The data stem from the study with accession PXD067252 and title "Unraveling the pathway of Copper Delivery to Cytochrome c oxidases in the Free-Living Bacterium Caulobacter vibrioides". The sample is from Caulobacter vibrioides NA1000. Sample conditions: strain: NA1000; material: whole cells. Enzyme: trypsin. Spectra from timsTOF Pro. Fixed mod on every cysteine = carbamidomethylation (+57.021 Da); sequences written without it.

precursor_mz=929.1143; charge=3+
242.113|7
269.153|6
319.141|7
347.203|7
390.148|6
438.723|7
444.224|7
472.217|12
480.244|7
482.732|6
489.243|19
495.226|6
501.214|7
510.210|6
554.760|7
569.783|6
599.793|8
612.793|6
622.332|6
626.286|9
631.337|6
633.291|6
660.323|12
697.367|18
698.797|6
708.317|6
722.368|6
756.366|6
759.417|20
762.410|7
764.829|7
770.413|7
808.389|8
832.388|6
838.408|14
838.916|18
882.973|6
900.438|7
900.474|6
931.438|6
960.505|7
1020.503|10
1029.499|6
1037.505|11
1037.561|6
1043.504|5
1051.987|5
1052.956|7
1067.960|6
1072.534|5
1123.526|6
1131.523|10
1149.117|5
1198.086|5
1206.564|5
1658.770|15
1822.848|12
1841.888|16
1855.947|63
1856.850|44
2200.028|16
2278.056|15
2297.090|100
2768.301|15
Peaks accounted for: 2297.090 (y23), 759.417 (y7), 489.243 (b5), 2200.028 (y22), 472.217 (b5-NH3), 1822.848 (y18-H2O), 1037.505 (y9), 626.286 (b7-NH3), 808.389 (y15++), 242.113 (int PGS), 319.141 (int GFN), 569.783 (y10++)
Matches:
* AVGFNPGSTNGPAAGTTFTYDSAGHFLK, probability 0.60
Measured neutral mass: 2784.321 Da